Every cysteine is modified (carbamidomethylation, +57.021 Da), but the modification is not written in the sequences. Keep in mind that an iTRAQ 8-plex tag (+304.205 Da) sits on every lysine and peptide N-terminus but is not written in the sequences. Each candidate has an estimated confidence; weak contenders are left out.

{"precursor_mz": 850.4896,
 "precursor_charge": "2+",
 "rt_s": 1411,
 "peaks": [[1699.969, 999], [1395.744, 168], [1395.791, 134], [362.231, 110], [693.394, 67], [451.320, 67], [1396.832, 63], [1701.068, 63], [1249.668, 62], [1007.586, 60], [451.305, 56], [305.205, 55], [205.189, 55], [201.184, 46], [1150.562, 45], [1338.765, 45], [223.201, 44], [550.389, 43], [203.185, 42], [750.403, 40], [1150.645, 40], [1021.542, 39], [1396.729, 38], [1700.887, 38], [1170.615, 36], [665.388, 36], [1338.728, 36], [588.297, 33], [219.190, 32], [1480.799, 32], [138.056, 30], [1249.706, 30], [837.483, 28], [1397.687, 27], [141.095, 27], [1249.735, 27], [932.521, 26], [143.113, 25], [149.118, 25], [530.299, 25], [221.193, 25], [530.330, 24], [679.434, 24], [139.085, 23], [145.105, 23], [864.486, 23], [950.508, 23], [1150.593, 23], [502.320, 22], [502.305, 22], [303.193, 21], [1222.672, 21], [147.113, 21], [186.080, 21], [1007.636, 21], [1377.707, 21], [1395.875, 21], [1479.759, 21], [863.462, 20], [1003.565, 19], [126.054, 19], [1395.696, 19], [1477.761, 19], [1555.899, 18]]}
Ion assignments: [(1699.969, "parent"), (362.231, "b1"), (693.394, "b4"), (451.320, "y1"), (1249.668, "b10"), (1007.586, "y7"), (1338.765, "y10"), (550.389, "y2"), (750.403, "b5"), (1021.542, "b8"), (665.388, "a4"), (837.483, "y5"), (932.521, "b7-H2O"), (530.330, "b3"), (679.434, "y3"), (950.508, "b7"), (1150.593, "b9"), (502.320, "a3"), (1003.565, "b8-H2O")]
Call: GPAYGLSAEVK - 99%
Modified residues: only the fixed ones
Formula: C63[13C]14H126N18[15N]2O22
Mass error: -7.0 ppm
Matched intensity: 51%
Bonds covered: 9 of 10
Source protein: Calponin (CNN1, A0ABI7ZVX9)
Position in protein: 7-17
Organism: Felis catus

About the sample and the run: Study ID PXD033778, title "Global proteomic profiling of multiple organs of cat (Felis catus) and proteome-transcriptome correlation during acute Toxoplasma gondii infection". This one is from Felis catus. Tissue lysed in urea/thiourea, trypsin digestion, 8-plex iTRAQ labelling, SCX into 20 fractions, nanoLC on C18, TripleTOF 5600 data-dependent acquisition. Conditions of this sample: time: 7 days post-infection. The proteins had been digested by trypsin. For these measurements the instrument was TripleTOF 5600.